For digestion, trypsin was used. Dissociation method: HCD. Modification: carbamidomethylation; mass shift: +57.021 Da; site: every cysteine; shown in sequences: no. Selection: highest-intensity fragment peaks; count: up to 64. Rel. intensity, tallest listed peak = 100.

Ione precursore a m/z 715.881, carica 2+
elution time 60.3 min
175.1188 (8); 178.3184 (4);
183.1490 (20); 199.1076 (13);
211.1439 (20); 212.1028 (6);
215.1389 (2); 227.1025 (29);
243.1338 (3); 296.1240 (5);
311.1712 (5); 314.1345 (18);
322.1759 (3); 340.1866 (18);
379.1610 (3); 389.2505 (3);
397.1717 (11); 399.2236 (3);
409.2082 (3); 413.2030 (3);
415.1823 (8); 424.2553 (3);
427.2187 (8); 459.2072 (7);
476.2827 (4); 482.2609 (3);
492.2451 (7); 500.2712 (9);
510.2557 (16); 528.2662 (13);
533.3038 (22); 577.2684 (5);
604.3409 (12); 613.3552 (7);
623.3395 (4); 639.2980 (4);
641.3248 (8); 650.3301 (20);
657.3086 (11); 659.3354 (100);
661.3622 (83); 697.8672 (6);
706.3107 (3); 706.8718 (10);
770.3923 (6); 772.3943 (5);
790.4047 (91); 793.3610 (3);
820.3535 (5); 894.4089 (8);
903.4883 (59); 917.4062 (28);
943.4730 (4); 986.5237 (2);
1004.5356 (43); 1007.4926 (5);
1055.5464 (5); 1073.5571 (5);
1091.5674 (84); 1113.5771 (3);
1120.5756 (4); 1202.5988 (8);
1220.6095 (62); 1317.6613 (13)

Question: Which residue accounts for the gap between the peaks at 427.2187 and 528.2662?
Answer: The residue matching the gap of 101.0475 is threonine (T), residue mass 101.0477.

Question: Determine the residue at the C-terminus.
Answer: Arginine, R.

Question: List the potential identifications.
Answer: LPESTLEGAGSTLR - firm

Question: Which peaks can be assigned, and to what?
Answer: 175.1188 (y1); 183.1490 (a2); 199.1076 (int PE-CO); 211.1439 (b2); 215.1389 (int TL); 227.1025 (int PE); 296.1240 (int PES-H2O); 314.1345 (int PES); 322.1759 (b3-H2O); 340.1866 (b3); 389.2505 (y3); 399.2236 (a4); 409.2082 (b4-H2O); 415.1823 (int PEST); 427.2187 (b4); 476.2827 (y4); 500.2712 (a5); 510.2557 (b5-H2O); 528.2662 (b5); 533.3038 (y5); 604.3409 (y6); 623.3395 (b6-H2O); 650.3301 (y13-H2O++); 657.3086 (int PESTLE); 659.3354 (y13++); 661.3622 (y7); 706.8718 (precursor-H2O++); 770.3923 (b7); 772.3943 (y8-H2O); 790.4047 (y8); 903.4883 (y9); 986.5237 (y10-H2O); 1004.5356 (y10); 1073.5571 (y11-H2O); 1091.5674 (y11); 1202.5988 (y12-H2O); 1220.6095 (y12); 1317.6613 (y13)
Likely also present: IEDLKDGATVAIPNEGSNSGR (3+, m/z 715.03): 243.1338 (b2); 577.2684 (y6); 706.3107 (y7); 820.3535 (y8); 917.4062 (y9); 943.4730 (b9); 1113.5771 (b11)